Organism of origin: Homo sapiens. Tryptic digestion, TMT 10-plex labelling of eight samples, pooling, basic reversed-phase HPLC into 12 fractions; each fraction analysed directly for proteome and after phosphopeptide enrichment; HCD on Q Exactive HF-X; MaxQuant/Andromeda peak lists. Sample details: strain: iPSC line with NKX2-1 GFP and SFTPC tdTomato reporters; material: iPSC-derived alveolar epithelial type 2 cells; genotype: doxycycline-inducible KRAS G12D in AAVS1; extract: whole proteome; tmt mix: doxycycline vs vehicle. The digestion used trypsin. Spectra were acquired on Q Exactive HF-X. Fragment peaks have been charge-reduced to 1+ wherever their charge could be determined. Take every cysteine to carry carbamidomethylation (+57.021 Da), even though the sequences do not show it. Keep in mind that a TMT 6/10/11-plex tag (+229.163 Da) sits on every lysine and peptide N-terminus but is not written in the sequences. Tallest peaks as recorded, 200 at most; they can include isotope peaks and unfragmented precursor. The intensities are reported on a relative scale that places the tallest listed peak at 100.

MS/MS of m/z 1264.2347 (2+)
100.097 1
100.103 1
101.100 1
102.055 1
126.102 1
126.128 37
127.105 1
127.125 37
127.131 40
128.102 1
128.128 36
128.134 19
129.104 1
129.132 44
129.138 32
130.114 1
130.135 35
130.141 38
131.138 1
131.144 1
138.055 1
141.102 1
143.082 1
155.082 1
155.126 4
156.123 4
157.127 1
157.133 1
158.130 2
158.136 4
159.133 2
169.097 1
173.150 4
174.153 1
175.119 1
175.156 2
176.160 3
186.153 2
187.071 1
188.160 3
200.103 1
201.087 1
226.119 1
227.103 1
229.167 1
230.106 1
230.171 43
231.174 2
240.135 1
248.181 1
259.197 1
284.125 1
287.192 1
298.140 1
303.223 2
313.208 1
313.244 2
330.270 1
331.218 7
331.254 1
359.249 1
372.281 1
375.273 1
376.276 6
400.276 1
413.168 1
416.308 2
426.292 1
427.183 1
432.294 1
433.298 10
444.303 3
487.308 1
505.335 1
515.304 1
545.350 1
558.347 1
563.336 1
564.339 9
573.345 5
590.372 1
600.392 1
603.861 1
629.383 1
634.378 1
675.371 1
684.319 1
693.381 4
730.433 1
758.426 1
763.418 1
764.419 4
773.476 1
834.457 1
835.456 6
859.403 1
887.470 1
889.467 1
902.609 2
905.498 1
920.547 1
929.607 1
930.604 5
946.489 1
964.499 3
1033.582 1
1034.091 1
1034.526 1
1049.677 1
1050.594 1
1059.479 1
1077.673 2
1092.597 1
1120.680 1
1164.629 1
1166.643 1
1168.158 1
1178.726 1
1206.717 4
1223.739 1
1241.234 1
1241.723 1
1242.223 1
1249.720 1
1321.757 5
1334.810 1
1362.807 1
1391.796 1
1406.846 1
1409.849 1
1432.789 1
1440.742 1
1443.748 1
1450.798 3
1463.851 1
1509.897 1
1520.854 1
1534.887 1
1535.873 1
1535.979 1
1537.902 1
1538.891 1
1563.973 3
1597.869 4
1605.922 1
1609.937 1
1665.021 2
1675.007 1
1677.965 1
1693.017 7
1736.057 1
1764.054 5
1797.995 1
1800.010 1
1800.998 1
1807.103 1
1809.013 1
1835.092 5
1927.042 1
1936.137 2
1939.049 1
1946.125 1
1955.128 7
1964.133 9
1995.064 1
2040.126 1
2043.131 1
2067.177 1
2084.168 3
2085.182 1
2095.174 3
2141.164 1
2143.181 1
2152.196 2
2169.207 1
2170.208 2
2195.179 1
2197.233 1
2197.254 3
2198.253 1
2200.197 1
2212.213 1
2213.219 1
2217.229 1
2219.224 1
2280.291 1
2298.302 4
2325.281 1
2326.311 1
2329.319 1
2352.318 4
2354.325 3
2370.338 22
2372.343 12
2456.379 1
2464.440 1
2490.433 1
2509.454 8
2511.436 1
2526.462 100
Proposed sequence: TIEKFEKEAAEMGK [almost certain]
Molecular formula: C102[13C]16H195N21[15N]4O32S
Calculated mass: 2526.4539 Da
Intensity explained: 69%
Backbone bonds with an ion: 13 of 13
Fragment annotation:
129.132  reporter
230.171  whole tag
127.131  reporter
130.141  reporter
126.128  reporter
127.125  reporter
128.128  reporter
130.135  reporter
129.138  reporter
128.134  reporter
433.298  y2+
564.339  y3+
1964.133  b11+
1955.128  y11+
1693.017  b8+
331.218  b1+
376.276  y1+
835.456  y6+
1321.757  y8+
1764.054  b9+
573.345  b3+
1835.092  b10+
930.604  b4+
1206.717  b6+
764.419  y5+
1597.869  y10+
693.381  y4+
1563.973  b7+
444.303  b2+
2197.254  y13+
964.499  y7+
2095.174  b12+
2084.168  y12+
1450.798  y9+
1077.673  b5+
1936.137  a11+
1665.021  a8+
902.609  a4+
303.223  a1+
2152.196  b13+
231.174  whole tag 13C
416.308  a2+
1049.677  a5+
1736.057  a9+
131.138  reporter
545.350  a3+
1535.979  a7+
1807.103  a10+
131.144  reporter
675.371  y4-H2O+
426.292  b2-H2O+
1034.091  y12-H2O++ 13C
1178.726  a6+
946.489  y7-H2O+
1946.125  b11-H2O+
1432.789  y9-H2O+
2085.182  y12+ 13C
634.378  internal EKF
2067.177  a12+
763.418  internal EKFE
102.055  imm(E)
2198.253  y13+ 13C
1675.007  b8-H2O+
1033.582  y12-H2O++
359.249  y1-NH3+
558.347  internal KEA
600.392  internal IEK
629.383  internal KEAA